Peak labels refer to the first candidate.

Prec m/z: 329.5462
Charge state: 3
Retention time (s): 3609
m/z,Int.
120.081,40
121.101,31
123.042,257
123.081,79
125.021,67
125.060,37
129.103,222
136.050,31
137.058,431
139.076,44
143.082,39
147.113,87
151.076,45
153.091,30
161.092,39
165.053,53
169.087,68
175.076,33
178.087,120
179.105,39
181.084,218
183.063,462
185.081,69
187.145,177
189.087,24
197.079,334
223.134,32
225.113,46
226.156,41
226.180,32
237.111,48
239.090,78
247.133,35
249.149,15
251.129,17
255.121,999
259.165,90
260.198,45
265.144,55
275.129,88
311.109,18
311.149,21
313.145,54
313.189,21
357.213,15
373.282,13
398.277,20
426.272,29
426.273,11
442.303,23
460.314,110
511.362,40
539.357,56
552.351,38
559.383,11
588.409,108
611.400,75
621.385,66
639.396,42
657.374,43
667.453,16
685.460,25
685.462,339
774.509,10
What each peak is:
mz,ion
129.103,y1-H2O
147.113,y1
161.092,a2
187.145,y3++
189.087,b2
260.198,y2
373.282,y3
442.303,y4-H2O
460.314,y4
588.409,y5
667.453,y6-H2O
685.460,y6
Proposed peptide: STLPKSLLK
ID confidence: fairly confident
PTMs: none; Mass error: -0.4 ppm; Bond coverage: 7 of 8; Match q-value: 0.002; Order taken from the database: S1-T2

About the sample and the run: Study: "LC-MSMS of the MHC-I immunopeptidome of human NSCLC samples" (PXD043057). The specimen is from Homo sapiens. Protease digestion: not performed. Instrument | orbitrap.